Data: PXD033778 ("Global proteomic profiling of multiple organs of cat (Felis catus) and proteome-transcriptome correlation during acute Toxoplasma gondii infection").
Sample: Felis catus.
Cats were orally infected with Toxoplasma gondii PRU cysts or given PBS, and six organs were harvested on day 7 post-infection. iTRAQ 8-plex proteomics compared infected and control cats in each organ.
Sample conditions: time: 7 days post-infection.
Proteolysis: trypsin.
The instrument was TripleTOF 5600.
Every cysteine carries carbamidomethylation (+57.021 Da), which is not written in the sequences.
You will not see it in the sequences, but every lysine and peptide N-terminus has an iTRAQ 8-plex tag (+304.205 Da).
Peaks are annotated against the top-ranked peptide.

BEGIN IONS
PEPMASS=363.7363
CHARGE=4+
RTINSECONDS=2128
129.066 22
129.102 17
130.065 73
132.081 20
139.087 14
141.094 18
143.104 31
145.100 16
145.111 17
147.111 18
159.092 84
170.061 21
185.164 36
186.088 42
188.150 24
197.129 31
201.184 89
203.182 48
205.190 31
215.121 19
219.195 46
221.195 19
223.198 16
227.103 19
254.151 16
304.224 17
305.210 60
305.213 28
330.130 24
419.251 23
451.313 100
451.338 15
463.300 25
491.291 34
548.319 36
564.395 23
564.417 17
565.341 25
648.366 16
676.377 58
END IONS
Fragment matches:
451.313: y1 +K
564.395: y2 +I
491.291: b1 +W
548.319: b2 +G
676.377: b3 +Q
463.300: a1
648.366: a3
159.092: W immonium
305.213: cleaved tag
Suggested sequence: WGQIVIK
Estimated confidence: 0.98
Mods: only the fixed ones
Precursor mass error: +2.7 ppm
Cleavages seen: 5 of 6
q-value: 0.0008
Source protein: Peptidase M1 leukotriene A4 hydrolase/aminopeptidase C-terminal domain-containing protein (RNPEP, A0ABI7YND1)
Residues: 575-581
Protein's organism: Felis catus
Neutral mass: 1450.916 Da
Residues the ladder does not order: I4-V5